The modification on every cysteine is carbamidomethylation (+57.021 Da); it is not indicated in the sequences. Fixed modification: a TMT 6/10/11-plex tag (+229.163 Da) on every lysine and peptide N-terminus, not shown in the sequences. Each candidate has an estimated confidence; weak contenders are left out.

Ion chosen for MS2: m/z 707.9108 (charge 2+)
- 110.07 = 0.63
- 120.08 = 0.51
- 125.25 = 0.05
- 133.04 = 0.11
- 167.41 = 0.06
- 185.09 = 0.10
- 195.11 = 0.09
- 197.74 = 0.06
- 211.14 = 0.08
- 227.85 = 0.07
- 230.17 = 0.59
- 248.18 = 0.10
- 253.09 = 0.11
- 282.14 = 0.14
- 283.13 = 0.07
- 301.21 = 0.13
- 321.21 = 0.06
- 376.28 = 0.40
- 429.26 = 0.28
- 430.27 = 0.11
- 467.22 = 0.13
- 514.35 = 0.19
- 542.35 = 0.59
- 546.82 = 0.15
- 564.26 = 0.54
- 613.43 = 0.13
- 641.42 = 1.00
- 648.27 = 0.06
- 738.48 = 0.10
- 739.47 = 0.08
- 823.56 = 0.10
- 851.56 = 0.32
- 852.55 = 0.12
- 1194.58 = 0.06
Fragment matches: 283.13 y2; 467.22 y4; 564.26 y5; 301.21 b1; 429.26 b2; 542.35 b3; 641.42 b4; 738.48 b5; 851.56 b6; 514.35 a3; 613.43 a4; 823.56 a6; 185.09 int. PS; 195.11 int. PP; 211.14 int. PL; 282.14 int. PPS; 230.17 tag ion
Possible sequences:
* AQLVPLPPSTY (confident, 99%)
Modifications: only the fixed ones; Calculated monoisotopic mass: 1413.8071 Da; Precursor error: -0.0 ppm; Matched intensity: 62%; Bond coverage: 8 of 10; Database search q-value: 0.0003; Species: Homo sapiens; Neutral mass: 1413.807 Da; Termini: one end was not made by the enzyme

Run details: organism=Homo sapiens. Sample conditions: material: vitreous humor. The digestion used trypsin. MS instrument: Orbitrap Exploris 480 | fragmentation: HCD.